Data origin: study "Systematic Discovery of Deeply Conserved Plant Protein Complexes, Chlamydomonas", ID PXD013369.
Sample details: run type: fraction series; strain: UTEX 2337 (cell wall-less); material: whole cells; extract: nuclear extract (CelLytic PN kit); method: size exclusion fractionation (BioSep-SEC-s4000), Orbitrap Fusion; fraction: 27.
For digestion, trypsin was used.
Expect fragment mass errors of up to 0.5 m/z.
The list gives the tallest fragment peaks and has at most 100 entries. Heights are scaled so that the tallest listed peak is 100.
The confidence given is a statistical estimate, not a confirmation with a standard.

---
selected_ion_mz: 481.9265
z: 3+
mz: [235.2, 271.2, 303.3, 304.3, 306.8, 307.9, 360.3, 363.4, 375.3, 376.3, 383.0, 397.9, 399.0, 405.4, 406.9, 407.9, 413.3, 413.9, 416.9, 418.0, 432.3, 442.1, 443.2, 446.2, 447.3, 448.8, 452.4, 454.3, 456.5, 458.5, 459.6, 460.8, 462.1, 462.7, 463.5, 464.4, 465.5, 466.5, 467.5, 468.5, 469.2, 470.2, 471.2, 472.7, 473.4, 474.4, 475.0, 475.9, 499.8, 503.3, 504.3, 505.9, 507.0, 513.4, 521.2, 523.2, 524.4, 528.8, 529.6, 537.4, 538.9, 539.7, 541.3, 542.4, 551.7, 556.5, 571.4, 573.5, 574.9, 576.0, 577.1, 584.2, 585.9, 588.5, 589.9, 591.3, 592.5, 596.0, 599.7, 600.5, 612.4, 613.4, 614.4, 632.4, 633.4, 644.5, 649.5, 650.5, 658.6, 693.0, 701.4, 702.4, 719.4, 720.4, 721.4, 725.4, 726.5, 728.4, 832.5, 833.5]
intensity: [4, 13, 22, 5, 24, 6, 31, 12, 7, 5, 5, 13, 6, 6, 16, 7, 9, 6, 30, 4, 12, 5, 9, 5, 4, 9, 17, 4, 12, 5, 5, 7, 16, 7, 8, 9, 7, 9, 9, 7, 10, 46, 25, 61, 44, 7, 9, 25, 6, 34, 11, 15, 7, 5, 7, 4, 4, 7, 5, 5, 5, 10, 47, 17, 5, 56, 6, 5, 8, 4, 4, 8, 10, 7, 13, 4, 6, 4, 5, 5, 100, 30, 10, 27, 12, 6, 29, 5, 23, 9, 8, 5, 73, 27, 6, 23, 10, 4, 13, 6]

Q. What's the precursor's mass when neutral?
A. Taking the proton mass 1.00728 off the m/z and then multiplying by 3 gives 1442.758 Da.

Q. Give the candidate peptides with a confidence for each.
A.
  RGGGAAAALSEAERK, very strong, 99%

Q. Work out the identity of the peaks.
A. {"612.4": "b8", "719.4": "y6", "541.3": "b7", "470.2": "b6", "503.3": "y4", "360.3": "y6²⁺", "416.9": "y7²⁺", "613.4": "b8 isotope", "649.5": "b14²⁺", "632.4": "y5", "720.4": "y6 isotope", "306.8": "b8²⁺", "725.4": "b9", "303.3": "y2", "542.4": "b7 isotope", "452.4": "y8²⁺", "406.9": "b10²⁺", "397.9": "b10-H2O²⁺", "271.2": "b3 or b7²⁺", "832.5": "y7", "363.4": "b9²⁺", "633.4": "y5 isotope", "432.3": "y3", "504.3": "y4 isotope", "726.5": "b9 isotope", "701.4": "y6-H2O", "833.5": "y7 isotope", "571.4": "b13²⁺"}

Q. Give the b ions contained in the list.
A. b6, b7, b8, b9, b10, b13 and b14.

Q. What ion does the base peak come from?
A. The peak at m/z 612.4 is assigned to b8, which represents the first 8 residues (RGGGAAAA), charge 1+.